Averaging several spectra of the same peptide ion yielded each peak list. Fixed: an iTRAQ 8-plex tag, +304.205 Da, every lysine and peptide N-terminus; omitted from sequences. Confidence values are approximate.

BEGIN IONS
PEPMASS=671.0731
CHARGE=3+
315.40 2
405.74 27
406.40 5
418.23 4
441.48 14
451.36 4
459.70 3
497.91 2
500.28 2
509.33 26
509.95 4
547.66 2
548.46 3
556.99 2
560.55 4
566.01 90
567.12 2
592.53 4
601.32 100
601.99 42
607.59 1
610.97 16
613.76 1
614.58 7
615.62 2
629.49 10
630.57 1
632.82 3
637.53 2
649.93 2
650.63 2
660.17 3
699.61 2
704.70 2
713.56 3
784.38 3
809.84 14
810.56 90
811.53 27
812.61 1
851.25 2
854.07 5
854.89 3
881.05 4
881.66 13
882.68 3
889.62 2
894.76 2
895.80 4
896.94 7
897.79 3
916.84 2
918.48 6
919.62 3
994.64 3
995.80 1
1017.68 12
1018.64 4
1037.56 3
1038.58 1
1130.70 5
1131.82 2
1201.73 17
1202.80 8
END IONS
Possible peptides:
1. LGSQLDVLAPVKY [firm]
Elemental formula: C79[13C]14H155N21[15N]2O25
Explained intensity: 73%
Backbone bonds with an ion: 7 of 12
Order taken from the database: G2-D6, K12-Y13
Peaks accounted for:
y4++: 405.74
b1: 418.23
y5++: 441.48
b7++: 509.33
b8++: 566.01
b9-H2O++: 592.53
b9++: 601.32
y2: 614.58
y2 isotope: 615.62
b10++: 649.93
b11++: 699.61
y3: 713.56
y4: 810.56
y4 isotope: 811.53
y5: 881.66
y5 isotope: 882.68
b6: 918.48
b6 isotope: 919.62
y6: 994.64
y6 isotope: 995.80
b7: 1017.68
b7 isotope: 1018.64
b8: 1130.70
b8 isotope: 1131.82
b9: 1201.73
b9 isotope: 1202.80

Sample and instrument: The specimen is from Arabidopsis thaliana. Fragmentation mode: CID. Fragment m/z values are accurate only to about 0.5.